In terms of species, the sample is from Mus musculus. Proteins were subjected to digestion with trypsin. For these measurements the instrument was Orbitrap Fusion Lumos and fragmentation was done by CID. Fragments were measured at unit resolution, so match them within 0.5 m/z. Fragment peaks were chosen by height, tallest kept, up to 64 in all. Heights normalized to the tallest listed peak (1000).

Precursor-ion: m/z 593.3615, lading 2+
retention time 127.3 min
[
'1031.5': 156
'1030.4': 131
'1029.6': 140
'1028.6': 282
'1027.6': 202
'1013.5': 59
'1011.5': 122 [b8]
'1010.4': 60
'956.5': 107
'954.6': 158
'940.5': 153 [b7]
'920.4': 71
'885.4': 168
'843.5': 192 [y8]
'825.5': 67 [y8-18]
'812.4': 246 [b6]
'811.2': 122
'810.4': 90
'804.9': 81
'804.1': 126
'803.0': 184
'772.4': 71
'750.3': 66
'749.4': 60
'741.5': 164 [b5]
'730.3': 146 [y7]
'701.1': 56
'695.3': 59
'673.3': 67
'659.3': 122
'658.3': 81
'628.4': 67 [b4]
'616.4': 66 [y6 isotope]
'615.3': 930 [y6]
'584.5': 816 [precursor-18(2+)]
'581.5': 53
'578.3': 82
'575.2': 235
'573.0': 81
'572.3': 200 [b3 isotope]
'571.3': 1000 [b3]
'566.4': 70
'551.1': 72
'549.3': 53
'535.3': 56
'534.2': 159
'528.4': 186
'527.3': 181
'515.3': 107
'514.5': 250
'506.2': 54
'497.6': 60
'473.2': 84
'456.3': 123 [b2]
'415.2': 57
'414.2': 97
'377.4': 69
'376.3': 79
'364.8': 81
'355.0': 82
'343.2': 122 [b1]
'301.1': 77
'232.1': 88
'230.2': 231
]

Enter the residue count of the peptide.
Residues: 9.

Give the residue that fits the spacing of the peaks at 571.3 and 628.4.
Spacing 57.1 -> glycine (G), residue mass 57.0.

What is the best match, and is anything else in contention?
(tmt)-LLDGLAQAR, 0.99